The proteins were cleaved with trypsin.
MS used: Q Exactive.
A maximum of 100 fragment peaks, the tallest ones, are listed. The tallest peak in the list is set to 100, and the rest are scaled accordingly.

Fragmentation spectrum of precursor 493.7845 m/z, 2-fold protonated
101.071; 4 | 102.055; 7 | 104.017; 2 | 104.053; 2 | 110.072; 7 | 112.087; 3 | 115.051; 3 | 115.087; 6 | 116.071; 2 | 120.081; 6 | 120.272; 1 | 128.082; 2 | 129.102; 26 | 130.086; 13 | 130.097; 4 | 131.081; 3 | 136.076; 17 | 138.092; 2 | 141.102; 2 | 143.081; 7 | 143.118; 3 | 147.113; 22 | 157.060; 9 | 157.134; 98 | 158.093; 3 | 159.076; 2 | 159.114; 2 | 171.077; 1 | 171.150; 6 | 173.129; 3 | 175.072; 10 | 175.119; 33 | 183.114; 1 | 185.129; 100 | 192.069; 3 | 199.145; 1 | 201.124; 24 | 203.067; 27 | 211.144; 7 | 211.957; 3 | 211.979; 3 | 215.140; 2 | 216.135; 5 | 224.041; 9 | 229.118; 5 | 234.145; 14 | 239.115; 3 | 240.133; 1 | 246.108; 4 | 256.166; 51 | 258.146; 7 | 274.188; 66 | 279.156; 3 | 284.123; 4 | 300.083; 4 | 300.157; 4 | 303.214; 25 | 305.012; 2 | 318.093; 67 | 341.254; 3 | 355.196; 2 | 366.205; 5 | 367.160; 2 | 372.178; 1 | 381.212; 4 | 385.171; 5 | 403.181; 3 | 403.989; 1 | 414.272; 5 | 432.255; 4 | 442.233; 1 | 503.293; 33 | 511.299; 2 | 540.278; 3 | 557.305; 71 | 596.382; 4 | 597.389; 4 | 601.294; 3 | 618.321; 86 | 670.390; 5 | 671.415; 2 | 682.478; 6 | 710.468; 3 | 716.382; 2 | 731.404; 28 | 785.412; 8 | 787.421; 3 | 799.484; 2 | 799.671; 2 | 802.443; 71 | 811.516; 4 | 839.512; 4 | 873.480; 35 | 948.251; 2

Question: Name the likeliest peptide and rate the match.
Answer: LAAIDAEKR
Estimated confidence: very high, 99%

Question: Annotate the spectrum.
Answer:
mz,ion
185.13,b_2+
157.13,a_2+
618.32,y_5+
802.44,y_7+
256.17,b_3+
873.48,y_8+
175.12,y_1+
503.29,y_4+
731.40,y_6+
303.21,y_2+
201.12,ID-CO internal
785.41,y_7-NH3+
258.15,EK internal
102.06,imm. E
143.08,AA internal
115.09,AA-CO internal
229.12,ID internal
366.21,y_6++
432.26,y_3+
300.16,AID internal
601.29,y_5-NH3+
158.09,y_1-NH3+
112.09,imm. R-NH3
240.13,EK-H2O internal

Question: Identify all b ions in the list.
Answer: b2 and b3.